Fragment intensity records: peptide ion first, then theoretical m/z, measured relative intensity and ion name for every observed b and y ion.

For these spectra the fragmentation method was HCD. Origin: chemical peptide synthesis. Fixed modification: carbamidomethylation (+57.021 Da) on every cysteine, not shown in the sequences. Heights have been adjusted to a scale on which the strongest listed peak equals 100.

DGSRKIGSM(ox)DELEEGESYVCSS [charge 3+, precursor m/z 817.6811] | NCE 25
[106.050,16] [y1+]
[193.082,43] [y2+]
[353.113,89] [y3+]
[452.181,11] [y4+]
[653.309,19] [b12++]
[657.368,10] [b6+]
[717.830,30] [b13++]
[782.351,30] [b14++]
[875.383,44] [b16++]
[918.899,70] [b17++]
[1000.431,99] [b18++]
[1049.965,100] [b19++]
[1129.981,30] [b20++]

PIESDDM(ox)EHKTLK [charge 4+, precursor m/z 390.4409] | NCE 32
[147.113,90] [y1+]
[181.126,1] [y3++]
[209.471,3] [y5+++]
[211.144,100] [b2+]
[245.173,5] [y4++]
[260.197,34] [y2+]
[301.497,2] [y7+++]
[313.703,29] [y5++]
[339.839,3] [y8+++]
[340.187,63] [b3+]
[361.245,48] [y3+]
[378.182,2] [y9+++]
[378.224,10] [y6++]
[427.219,36] [b4+]
[451.742,23] [y7++]
[489.340,32] [y4+]
[509.255,23] [y8++]
[542.246,33] [b5+]
[566.769,10] [y9++]
[610.285,7] [y10++]
[626.398,30] [y5+]
[657.273,18] [b6+]
[674.806,4] [y11++]
[755.441,13] [y6+]

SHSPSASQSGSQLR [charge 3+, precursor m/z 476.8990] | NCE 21
[175.119,4] [y1+]
[225.098,8] [b2+]
[252.150,3] [y4++]
[280.661,3] [y5++]
[284.130,4] [b6++]
[288.203,5] [y2+]
[312.130,6] [b3+]
[324.177,16] [y6++]
[327.646,17] [b7++]
[388.206,10] [y7++]
[391.675,17] [b8++]
[416.262,7] [y3+]
[431.723,6] [y8++]
[435.191,22] [b9++]
[463.702,3] [b10++]
[467.241,1] [y9++]
[496.215,6] [b5+]
[503.294,20] [y4+]
[507.218,1] [b11++]
[559.283,1] [y11++]
[560.315,64] [y5+]
[567.252,36] [b6+]
[571.247,1] [b12++]
[602.799,2] [y12++]
[647.347,100] [y6+]
[654.284,16] [b7+]
[775.406,7] [y7+]
[782.343,12] [b8+]
[862.438,1] [y8+]
[869.375,1] [b9+]

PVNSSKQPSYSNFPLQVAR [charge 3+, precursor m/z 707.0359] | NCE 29
[175.119,30] [y1+]
[197.128,29] [b2+]
[246.156,5] [y2+]
[311.171,10] [b3+]
[342.214,25] [y6++]
[345.224,7] [y3+]
[398.203,4] [b4+]
[463.241,4] [b9++]
[473.283,12] [y4+]
[485.235,8] [b5+]
[586.367,8] [y5+]
[588.288,7] [b11++]
[613.330,5] [b6+]
[645.310,20] [b12++]
[683.420,100] [y6+]
[689.859,9] [y12++]
[718.844,8] [b13++]
[741.389,11] [b7+]
[830.488,12] [y7+]
[944.531,11] [y8+]
[961.990,15] [y17++]
[1031.563,13] [y9+]
[1289.612,14] [b12+]
[1378.711,13] [y12+]

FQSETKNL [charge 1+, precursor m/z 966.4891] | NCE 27
[276.134,82] [b2+]
[363.166,28] [b3+]
[374.240,68] [y3+]
[475.287,63] [y4+]
[492.209,31] [b4+]
[593.257,38] [b5+]
[691.362,66] [y6+]
[721.352,63] [b6+]
[835.394,100] [b7+]

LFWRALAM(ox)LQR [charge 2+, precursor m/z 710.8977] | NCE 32
[175.119,100] [y1+]
[261.160,24] [b2+]
[303.178,6] [y2+]
[416.262,6] [y3+]
[503.271,6] [b8++]
[603.340,24] [b4+]
[634.334,10] [y5+]
[674.377,7] [b5+]
[747.418,7] [y6+]
[787.461,17] [b6+]
[818.455,33] [y7+]
[858.498,27] [b7+]
[1005.534,18] [b8+]
[1246.677,17] [b10+]

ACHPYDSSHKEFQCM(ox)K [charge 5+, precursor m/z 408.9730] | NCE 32
[147.113,50] [y1+]
[185.071,42] [b3++]
[232.075,8] [b2+]
[294.148,50] [y2+]
[369.134,73] [b3+]
[372.642,5] [b6++]
[375.172,8] [y8+++]
[404.183,6] [y9+++]
[433.194,17] [y10+++]
[454.179,100] [y3+]
[466.187,7] [b4+]
[471.536,5] [y11+++]
[487.207,5] [b12+++]
[493.725,21] [y7++]
[558.241,45] [y13+++]
[562.255,50] [y8++]
[582.237,20] [y4+]
[605.771,16] [y9++]
[649.287,22] [y10++]
[706.800,35] [y11++]
[729.306,21] [y5+]
[730.307,9] [b12++]
[744.277,6] [b6+]
[788.332,30] [y12++]
[794.336,47] [b13++]
[858.348,31] [y6+]
[986.443,17] [y7+]

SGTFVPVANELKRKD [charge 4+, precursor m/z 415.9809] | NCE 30
[134.045,5] [y1+]
[145.061,3] [b2+]
[246.108,29] [b3+]
[262.140,4] [y2+]
[330.214,6] [y5++]
[390.559,52] [y10+++]
[393.177,16] [b4+]
[418.241,8] [y3+]
[451.756,14] [y7++]
[487.275,70] [y8++]
[492.245,9] [b5+]
[536.809,52] [y9++]
[546.336,11] [y4+]
[585.336,100] [y10++]
[589.298,3] [b6+]
[634.870,2] [y11++]
[659.420,10] [y5+]
[788.462,8] [y6+]
[902.505,9] [y7+]
[973.543,25] [y8+]
[1072.611,3] [y9+]

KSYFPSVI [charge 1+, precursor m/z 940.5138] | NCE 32
[216.134,9] [b2+]
[231.170,13] [y2+]
[318.202,6] [y3+]
[379.198,7] [b3+]
[415.255,99] [y4+]
[526.266,100] [b4+]
[562.324,36] [y5+]
[623.319,10] [b5+]
[710.351,9] [b6+]
[809.419,45] [b7+]

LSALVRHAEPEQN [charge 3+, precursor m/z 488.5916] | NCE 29
[133.061,100] [y1+]
[201.123,16] [b2+]
[272.160,11] [b3+]
[385.245,10] [b4+]
[424.759,13] [b8++]
[489.280,78] [b9++]
[537.806,27] [b10++]
[602.328,83] [b11++]
[640.414,11] [b6+]
[666.357,23] [b12++]
[848.510,10] [b8+]
[977.553,78] [b9+]
[1203.648,10] [b11+]